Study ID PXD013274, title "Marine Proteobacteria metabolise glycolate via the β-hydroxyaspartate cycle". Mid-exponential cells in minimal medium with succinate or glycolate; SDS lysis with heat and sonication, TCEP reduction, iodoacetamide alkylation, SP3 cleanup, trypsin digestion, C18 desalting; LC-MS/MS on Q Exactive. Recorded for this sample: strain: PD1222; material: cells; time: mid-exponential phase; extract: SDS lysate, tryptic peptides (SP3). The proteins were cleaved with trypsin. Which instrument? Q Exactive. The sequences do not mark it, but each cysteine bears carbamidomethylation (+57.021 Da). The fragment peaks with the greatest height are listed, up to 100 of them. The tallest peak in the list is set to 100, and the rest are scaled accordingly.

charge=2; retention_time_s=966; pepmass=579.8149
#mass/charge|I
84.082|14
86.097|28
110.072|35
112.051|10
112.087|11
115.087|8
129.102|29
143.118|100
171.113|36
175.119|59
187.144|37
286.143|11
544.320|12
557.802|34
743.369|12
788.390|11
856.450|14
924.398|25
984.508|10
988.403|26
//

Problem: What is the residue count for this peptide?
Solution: 10 amino acid residues.

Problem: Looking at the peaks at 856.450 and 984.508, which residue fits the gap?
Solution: The peaks are 128.058 apart, matching glutamine (Q) with residue mass 128.059.

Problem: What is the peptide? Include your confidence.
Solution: TLRDEGALQR
Assignment confidence: 0.99
Competing matches: none

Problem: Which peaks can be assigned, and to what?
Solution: 86.097 = L/I immonium | 112.087 = R-NH3 immonium | 175.119 = y1 | 187.144 = a2 | 544.320 = y5 | 743.369 = b7 | 788.390 = y7 | 856.450 = b8 | 984.508 = b9

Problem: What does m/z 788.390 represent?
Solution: m/z 788.390 is due to y7, that is, the last 7 residues (DEGALQR), charge 1+.

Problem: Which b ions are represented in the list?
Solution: b7, b8 and b9.